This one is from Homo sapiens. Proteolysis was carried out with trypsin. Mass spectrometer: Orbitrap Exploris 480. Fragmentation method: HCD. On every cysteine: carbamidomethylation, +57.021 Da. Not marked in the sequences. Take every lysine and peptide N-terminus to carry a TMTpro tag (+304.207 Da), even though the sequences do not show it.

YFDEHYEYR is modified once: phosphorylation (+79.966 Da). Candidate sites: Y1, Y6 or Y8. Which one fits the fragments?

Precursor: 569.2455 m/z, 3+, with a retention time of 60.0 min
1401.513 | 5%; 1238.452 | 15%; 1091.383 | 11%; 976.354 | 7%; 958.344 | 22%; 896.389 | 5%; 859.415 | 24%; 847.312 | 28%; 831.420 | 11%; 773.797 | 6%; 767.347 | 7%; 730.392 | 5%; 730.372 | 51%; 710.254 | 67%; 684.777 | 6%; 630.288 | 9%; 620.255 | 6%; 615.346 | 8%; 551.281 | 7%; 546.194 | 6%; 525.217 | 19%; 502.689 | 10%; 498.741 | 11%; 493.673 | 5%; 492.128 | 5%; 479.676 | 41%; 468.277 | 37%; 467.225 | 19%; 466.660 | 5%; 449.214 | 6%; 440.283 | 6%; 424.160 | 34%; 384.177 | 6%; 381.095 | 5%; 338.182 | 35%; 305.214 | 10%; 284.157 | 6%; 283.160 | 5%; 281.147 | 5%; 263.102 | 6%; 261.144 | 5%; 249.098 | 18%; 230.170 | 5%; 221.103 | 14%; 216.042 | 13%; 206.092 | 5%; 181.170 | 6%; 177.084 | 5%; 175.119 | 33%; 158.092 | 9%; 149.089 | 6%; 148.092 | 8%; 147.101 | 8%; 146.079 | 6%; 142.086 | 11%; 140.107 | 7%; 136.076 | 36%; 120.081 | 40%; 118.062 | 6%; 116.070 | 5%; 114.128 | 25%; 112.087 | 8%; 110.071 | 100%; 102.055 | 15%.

With the modification at Y6, the peptide reads YFDEHY[+79.9663]EYR. A fit to y2 at 338.182, y3 at 467.225 and b7^2 at 684.777 is obtained with Y6 and not with Y8. Take b1 at 468.277, y4 at 710.254 and b3 at 730.372: this evidence fits Y6 and not Y1.

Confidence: very high
Peak labels: 110.07 is Imm-H; 710.25 is y4; 730.37 is b3; 479.68 is y6-H2O^2; 120.08 is Imm-F; 468.28 is b1; 136.08 is Imm-Y; 338.18 is y2; 424.16 is y5^2; 175.12 is y1; 847.31 is y5; 859.42 is b4; 958.34 is y6-H2O; 467.23 is y3; 1238.45 is y8; 102.06 is Imm-E; 216.04 is Imm-Y(ph); 498.74 is b5^2; 831.42 is a4; 1091.38 is y7; 305.21 is whole tag; 158.09 is y1-NH3; 112.09 is Imm-R-NH3; 615.35 is b2; 976.35 is y6; 440.28 is a1; 263.10 is int(FD); 449.21 is y3-H2O; 684.78 is b7^2; 546.19 is y7^2; 620.26 is b6^2; 381.10 is int(HY[+79.9663])